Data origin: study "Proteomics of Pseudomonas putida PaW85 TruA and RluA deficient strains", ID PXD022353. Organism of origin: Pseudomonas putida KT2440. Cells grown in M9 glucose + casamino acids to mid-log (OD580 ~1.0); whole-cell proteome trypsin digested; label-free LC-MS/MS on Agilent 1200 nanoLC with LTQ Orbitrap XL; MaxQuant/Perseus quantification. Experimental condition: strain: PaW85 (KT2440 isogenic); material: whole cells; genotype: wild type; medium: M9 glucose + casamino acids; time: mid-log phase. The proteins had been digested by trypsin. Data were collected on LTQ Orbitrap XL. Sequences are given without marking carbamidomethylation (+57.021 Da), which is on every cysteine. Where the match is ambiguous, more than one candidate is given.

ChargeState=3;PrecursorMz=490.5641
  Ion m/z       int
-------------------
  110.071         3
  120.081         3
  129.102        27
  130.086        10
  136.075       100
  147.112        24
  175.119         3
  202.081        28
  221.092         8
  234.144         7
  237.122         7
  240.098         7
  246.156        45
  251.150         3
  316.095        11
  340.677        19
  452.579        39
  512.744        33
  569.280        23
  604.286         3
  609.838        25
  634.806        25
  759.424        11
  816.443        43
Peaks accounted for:
136.075 → imm Y
175.119 → y1
202.081 → b2
246.156 → y2
316.095 → b3-NH3
340.677 → y5^2+
512.744 → y8^2+
569.280 → y9^2+
634.806 → y10^2+
Sequences that fit: {"SNMLTQDYRDAR": "99%"}
Theoretical neutral mass: 1468.6729 Da | Intensity explained: 57% | Bonds covered: 6 of 11 | Order not shown by the fragments: S1-N2, T5-D7, Y8-D10